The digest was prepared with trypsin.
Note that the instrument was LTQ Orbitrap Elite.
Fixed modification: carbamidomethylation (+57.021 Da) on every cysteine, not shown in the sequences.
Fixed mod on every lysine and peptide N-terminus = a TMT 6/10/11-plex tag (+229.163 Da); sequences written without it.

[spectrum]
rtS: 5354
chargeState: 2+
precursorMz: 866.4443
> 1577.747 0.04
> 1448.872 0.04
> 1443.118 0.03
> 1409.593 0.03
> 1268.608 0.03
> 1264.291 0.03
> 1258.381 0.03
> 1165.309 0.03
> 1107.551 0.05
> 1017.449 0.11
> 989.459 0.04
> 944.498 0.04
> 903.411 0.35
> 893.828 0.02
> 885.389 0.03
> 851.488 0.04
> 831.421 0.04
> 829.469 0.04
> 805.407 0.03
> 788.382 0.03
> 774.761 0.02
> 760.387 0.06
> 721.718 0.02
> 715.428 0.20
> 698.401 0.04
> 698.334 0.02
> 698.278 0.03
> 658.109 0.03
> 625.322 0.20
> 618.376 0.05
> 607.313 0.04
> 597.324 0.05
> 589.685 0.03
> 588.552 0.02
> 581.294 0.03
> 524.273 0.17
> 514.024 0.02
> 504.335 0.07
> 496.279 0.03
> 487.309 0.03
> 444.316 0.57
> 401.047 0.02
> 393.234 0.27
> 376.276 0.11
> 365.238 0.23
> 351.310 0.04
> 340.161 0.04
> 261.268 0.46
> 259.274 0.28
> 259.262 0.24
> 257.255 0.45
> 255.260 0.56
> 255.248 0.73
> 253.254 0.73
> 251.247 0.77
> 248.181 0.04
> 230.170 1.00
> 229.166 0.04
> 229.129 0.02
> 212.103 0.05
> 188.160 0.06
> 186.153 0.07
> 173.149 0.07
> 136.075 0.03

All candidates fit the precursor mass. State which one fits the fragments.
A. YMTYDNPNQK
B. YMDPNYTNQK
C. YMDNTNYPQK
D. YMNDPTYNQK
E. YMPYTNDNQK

A fits best.

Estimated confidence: almost certain, 99%
Assigned peaks: 376.276: y1 | 504.335: y2 | 618.376: y3 | 715.428: y4 | 829.469: y5 | 944.498: y6 | 1107.551: y7 | 393.234: b1 | 524.273: b2 | 625.322: b3 | 788.382: b4 | 903.411: b5 | 1017.449: b6 | 487.309: y2-NH3 | 698.401: y4-NH3 | 607.313: b3-H2O | 365.238: a1 | 496.279: a2 | 597.324: a3 | 760.387: a4 | 989.459: a6 | 340.161: int PNQ | 136.075: Y immonium | 230.170: whole tag